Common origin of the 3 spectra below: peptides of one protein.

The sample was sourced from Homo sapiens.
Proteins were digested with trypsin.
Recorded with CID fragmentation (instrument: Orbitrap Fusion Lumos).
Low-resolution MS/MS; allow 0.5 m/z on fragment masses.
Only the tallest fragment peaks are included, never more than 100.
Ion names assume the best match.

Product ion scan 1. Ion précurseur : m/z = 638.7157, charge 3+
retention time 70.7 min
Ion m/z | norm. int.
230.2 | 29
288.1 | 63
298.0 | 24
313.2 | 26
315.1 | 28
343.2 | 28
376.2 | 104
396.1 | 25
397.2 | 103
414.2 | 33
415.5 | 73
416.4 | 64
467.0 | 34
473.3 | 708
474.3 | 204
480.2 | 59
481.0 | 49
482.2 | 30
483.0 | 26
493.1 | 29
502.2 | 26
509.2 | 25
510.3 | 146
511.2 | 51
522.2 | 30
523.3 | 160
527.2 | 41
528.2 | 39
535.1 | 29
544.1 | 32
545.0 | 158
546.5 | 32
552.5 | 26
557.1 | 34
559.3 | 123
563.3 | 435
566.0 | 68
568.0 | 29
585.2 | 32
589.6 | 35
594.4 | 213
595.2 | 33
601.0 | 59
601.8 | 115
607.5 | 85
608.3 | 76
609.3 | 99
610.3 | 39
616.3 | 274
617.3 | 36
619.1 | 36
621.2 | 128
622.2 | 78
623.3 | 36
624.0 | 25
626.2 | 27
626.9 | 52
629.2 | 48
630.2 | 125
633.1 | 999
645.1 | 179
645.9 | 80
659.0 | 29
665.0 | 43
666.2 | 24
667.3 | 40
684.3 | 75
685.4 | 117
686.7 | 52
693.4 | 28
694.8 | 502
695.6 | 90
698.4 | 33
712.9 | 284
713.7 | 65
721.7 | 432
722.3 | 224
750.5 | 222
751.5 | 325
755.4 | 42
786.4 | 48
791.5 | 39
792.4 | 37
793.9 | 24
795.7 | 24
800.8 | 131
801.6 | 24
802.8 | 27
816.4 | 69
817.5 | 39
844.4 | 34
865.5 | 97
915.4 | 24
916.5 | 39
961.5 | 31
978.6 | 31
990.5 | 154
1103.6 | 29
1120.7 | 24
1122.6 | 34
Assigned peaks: {"b3": 315.1, "y1": 376.2, "b4-NH3": 397.2, "b4": 414.2, "y2": 473.3, "y2 isotope": 474.3, "b5-NH3": 510.3, "b5-NH3 isotope": 511.2, "b5": 527.2, "y5++": 545.0, "y6++": 601.8, "b6": 626.2, "p-H2O+++": 633.1, "y7++": 645.1, "y8-H2O++ or a7": 685.4, "y8++": 694.8, "b11-NH3++ or b11-H2O++": 712.9, "b11++": 721.7, "y10++": 800.8, "y11++": 865.5}
Candidate: QGEVIVSIEEK(tmt)PK(tmt) [99%]

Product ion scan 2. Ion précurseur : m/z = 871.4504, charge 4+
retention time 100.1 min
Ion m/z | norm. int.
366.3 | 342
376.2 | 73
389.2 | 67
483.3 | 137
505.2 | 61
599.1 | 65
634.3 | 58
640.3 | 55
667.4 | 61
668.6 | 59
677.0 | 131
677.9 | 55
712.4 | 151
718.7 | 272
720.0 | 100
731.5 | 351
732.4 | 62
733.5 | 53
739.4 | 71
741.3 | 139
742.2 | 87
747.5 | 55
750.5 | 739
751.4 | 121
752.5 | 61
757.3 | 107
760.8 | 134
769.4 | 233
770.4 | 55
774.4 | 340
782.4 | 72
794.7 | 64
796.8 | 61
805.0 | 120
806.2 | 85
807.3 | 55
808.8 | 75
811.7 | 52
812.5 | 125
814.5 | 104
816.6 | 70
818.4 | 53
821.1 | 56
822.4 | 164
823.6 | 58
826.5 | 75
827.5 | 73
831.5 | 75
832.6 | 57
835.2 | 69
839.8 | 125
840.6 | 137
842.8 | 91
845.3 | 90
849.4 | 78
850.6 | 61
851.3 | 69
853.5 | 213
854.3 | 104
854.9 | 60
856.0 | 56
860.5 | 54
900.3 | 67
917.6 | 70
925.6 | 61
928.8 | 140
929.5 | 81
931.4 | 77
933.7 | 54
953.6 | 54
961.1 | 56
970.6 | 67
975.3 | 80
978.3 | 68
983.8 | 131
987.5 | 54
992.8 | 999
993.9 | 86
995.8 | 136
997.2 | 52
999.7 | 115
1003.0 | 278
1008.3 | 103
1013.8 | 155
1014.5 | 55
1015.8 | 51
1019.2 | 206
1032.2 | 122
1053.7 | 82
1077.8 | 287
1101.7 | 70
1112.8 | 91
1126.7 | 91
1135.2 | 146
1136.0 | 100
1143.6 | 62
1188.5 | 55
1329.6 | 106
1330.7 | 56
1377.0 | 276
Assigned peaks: {"y4++": 366.3, "y1": 376.2, "y2": 505.2, "y3": 634.3, "y4": 731.5, "y4 isotope": 732.4, "y12++": 750.5, "y17+++": 757.3, "b16-H2O++": 805.0, "b8": 814.5, "y5": 860.5, "y6": 975.3, "b17-H2O++": 983.8, "b17++": 992.8, "y16++": 1077.8, "y17++": 1135.2, "b13": 1329.6, "b13 isotope": 1330.7, "b25++": 1377.0}
Candidate: QGTAVEVEAESLDPTVK(tmt)PVDVGGDEPEEK(tmt) [99%]

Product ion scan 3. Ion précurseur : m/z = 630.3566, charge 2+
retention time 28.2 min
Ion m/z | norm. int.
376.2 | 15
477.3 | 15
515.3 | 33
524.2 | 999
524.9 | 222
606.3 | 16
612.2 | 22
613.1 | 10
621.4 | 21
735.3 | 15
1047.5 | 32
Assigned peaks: {"y1": 376.2, "y2": 477.3, "y7-H2O++": 515.3, "y7++": 524.2, "y3": 606.3, "p-H2O++": 621.4, "y7": 1047.5}
Candidate: LVPSQEETK(tmt) [99%]

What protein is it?
Nuclear autoantigenic sperm protein (NASP, P49321).

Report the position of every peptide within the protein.
QGEVIVSIEEKPK (263-275), QGTAVEVEAESLDPTVKPVDVGGDEPEEK (289-317), LVPSQEETK (418-426).

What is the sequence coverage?
That is 51 of 788 residues, so 6%.